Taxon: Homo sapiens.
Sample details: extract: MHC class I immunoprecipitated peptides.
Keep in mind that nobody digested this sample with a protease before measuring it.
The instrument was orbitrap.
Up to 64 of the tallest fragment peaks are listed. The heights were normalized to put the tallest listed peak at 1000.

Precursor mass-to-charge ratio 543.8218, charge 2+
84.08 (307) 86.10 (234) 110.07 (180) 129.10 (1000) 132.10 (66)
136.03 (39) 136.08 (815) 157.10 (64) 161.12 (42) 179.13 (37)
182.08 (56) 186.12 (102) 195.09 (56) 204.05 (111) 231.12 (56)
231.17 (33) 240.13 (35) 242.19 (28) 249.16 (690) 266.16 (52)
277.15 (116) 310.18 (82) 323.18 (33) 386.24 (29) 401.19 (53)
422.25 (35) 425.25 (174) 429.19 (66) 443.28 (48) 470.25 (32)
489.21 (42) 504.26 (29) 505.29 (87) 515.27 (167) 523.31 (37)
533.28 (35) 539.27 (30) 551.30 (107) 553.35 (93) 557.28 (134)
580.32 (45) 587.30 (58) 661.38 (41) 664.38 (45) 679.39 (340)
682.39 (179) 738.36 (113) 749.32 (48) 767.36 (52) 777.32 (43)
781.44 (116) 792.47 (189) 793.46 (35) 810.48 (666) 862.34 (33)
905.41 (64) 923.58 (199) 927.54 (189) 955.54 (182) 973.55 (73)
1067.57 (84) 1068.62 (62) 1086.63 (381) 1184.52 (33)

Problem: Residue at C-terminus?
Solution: That is leucine or isoleucine (L/I).

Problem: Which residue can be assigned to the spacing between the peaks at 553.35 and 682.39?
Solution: The observed gap, 129.04, agrees with the residue mass of glutamate (E), 129.04.

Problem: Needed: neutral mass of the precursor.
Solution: First m/z − 1.00728, then × 2: 1085.629 Da.

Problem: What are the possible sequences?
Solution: YLKEKHGVI, 0.99

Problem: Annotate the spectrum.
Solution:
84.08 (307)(immonium K-NH3) 86.10 (234)(immonium L/I) 110.07 (180)(immonium H) 129.10 (1000)(GV-CO internal) 132.10 (66)(y1)
136.03 (39)(none) 136.08 (815)(immonium Y) 157.10 (64)(GV internal) 161.12 (42)(none) 179.13 (37)(none)
182.08 (56)(none) 186.12 (102)(none) 195.09 (56)(HG internal) 204.05 (111)(none) 231.12 (56)(none)
231.17 (33)(y2) 240.13 (35)(none) 242.19 (28)(LK internal) 249.16 (690)(a2) 266.16 (52)(KH internal)
277.15 (116)(b2) 310.18 (82)(none) 323.18 (33)(b5-NH3(2+)) 386.24 (29)(KEK internal) 401.19 (53)(none)
422.25 (35)(KHGV internal) 425.25 (174)(y4) 429.19 (66)(none) 443.28 (48)(none) 470.25 (32)(none)
489.21 (42)(none) 504.26 (29)(none) 505.29 (87)(none) 515.27 (167)(none) 523.31 (37)(none)
533.28 (35)(none) 539.27 (30)(none) 551.30 (107)(none) 553.35 (93)(y5) 557.28 (134)(none)
580.32 (45)(none) 587.30 (58)(none) 661.38 (41)(none) 664.38 (45)(y6-H2O) 679.39 (340)(none)
682.39 (179)(y6) 738.36 (113)(none) 749.32 (48)(none) 767.36 (52)(none) 777.32 (43)(none)
781.44 (116)(b6-H2O) 792.47 (189)(y7-H2O) 793.46 (35)(y7-NH3) 810.48 (666)(y7) 862.34 (33)(none)
905.41 (64)(none) 923.58 (199)(none) 927.54 (189)(a8) 955.54 (182)(b8) 973.55 (73)(none)
1067.57 (84)(none) 1068.62 (62)(none) 1086.63 (381)(precursor) 1184.52 (33)(none)

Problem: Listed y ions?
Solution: y1, y2, y4, y5, y6 and y7.

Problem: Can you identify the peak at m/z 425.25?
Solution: m/z 425.25 is identified as y4, representing the last 4 residues (HGVI), charge 1+.